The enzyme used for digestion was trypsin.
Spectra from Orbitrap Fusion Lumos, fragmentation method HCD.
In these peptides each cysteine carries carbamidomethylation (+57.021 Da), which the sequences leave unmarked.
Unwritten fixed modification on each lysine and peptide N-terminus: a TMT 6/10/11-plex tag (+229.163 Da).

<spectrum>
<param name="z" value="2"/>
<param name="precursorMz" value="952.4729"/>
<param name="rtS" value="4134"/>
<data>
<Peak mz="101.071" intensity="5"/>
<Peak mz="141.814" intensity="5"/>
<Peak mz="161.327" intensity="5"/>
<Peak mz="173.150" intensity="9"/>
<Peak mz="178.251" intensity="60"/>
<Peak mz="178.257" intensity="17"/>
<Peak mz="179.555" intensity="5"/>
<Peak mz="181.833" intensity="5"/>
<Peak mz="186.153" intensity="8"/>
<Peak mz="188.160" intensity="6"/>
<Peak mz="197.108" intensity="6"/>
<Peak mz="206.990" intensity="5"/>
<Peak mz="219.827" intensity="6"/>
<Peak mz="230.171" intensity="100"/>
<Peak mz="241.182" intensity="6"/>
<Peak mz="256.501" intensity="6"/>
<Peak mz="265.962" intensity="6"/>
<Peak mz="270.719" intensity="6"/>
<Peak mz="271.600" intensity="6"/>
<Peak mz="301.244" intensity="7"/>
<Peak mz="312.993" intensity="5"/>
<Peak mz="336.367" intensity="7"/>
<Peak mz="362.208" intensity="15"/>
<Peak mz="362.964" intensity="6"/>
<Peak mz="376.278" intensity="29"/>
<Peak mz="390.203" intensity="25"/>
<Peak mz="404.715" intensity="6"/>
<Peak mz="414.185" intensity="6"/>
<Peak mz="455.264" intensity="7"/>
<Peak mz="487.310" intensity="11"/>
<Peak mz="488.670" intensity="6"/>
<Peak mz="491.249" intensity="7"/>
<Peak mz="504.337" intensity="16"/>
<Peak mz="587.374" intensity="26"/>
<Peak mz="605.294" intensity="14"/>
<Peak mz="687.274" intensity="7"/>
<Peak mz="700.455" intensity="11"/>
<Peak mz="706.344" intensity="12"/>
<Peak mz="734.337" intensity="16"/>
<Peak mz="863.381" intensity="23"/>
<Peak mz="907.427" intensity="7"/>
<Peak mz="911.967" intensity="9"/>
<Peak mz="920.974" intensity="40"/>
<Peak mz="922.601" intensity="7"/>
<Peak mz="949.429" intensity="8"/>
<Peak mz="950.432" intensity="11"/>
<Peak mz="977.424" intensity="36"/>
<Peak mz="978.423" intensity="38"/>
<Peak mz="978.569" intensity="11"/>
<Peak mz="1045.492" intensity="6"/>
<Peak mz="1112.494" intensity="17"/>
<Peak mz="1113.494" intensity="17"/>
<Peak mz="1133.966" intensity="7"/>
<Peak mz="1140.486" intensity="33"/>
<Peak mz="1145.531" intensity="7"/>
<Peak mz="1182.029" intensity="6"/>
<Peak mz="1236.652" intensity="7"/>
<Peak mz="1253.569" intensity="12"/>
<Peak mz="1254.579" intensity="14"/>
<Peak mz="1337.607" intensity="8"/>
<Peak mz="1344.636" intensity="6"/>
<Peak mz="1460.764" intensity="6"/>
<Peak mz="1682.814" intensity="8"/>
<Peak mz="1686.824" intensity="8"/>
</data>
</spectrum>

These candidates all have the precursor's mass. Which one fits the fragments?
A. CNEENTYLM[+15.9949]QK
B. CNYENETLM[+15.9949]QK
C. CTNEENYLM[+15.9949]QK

Option C.

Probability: 0.99
Peak assignments:
m/z 101.07: immonium Q
m/z 230.17: tag ion
m/z 362.21: a1
m/z 376.28: y1
m/z 390.20: b1
m/z 487.31: y2-NH3
m/z 491.25: b2
m/z 504.34: y2
m/z 587.37: y3-CH4SO
m/z 605.29: b3
m/z 700.46: y4-CH4SO
m/z 706.34: a4
m/z 734.34: b4
m/z 863.38: b5
m/z 949.43: a6
m/z 977.42: b6
m/z 978.42: b6 13C
m/z 1112.49: a7
m/z 1113.49: a7 13C
m/z 1140.49: b7
m/z 1253.57: b8
m/z 1254.58: b8 13C